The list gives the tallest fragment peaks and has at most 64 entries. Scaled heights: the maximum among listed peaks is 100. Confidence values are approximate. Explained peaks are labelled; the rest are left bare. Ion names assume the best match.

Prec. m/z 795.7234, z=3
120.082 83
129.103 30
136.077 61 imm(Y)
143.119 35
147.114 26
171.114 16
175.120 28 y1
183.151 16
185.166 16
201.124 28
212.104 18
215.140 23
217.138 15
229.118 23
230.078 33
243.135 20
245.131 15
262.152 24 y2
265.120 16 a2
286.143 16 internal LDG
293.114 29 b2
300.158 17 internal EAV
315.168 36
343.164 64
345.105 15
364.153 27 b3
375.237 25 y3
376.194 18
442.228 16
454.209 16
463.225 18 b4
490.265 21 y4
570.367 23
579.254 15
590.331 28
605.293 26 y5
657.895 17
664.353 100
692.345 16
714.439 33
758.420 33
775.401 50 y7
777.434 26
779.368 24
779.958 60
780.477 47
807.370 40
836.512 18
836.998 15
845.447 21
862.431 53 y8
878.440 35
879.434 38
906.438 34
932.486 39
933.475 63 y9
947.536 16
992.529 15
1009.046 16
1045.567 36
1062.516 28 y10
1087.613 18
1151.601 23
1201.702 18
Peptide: YEAVIDAYLDGLEASGLDDLSR
Reliability: very high, 99%
Alternatives: nothing close
Modified residues: none
Elemental formula: C104H161N25O39
Share of listed intensity explained: 27%
Backbone bonds with an ion: 12 of 21
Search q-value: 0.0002

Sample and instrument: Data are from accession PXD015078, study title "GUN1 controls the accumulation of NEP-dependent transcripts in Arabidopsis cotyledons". Derived from Arabidopsis thaliana. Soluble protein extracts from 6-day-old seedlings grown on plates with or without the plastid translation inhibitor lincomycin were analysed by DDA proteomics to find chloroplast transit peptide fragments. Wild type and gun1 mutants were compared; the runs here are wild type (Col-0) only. Recorded for this sample: strain: Col-0; genotype: wild type; material: seedlings (cotyledons); treatment: lincomycin; time: 6 days after sowing; extract: soluble protein fraction. The digesting enzyme was trypsin. Spectra were acquired on Q Exactive.